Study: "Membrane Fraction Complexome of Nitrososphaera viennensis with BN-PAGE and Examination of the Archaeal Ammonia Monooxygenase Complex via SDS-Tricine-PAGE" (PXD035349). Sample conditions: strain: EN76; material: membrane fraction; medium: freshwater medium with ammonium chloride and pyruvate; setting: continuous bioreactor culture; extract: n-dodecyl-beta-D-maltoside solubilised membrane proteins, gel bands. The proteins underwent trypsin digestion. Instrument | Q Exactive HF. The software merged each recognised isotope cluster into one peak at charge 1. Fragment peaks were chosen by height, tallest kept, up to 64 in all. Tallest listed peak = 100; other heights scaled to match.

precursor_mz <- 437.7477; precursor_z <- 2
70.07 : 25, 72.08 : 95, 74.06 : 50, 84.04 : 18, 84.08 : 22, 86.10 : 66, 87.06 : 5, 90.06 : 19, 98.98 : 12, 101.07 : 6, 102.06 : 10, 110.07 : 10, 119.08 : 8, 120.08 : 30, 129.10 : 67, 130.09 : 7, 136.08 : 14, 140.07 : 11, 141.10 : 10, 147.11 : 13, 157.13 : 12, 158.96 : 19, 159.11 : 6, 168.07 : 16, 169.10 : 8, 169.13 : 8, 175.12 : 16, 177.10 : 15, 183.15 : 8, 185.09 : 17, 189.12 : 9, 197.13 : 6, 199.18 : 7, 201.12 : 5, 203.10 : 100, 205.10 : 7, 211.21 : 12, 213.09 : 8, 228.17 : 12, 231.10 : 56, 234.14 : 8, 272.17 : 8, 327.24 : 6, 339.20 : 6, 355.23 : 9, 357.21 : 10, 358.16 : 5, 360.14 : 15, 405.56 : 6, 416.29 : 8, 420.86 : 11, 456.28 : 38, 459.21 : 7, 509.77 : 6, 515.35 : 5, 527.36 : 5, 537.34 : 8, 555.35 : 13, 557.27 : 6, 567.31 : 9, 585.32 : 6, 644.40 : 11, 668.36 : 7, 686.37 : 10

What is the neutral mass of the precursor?
Applying (m/z − 1.00728) × 2 yields 873.481 Da.

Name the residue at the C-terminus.
Alanine [A].

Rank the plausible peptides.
{"TEEVKVVA": "secure"}

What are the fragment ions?
m/z 203.10: a2
m/z 72.08: V immonium
m/z 231.10: b2
m/z 74.06: a1
m/z 456.28: int(EVKV)
m/z 84.08: K-NH3 immonium
m/z 90.06: y1
m/z 84.04: E-H2O immonium
m/z 360.14: b3
m/z 644.40: y6
m/z 102.06: E immonium
m/z 357.21: int(EVK)
m/z 686.37: b6
m/z 189.12: y2
m/z 213.09: b2-H2O
m/z 416.29: y4
m/z 668.36: b6-H2O
m/z 459.21: b4
m/z 339.20: int(EVK-H2O)
m/z 327.24: int(VKV)
m/z 515.35: y5
m/z 358.16: int(EEV)

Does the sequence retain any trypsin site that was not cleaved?
Cleavage did not occur after K5; the total is 1.

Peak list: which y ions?
y1, y2, y4, y5 and y6.

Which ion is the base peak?
m/z 203.10 is labelled a2, which refers to the first 2 residues (TE), charge 1+, minus CO.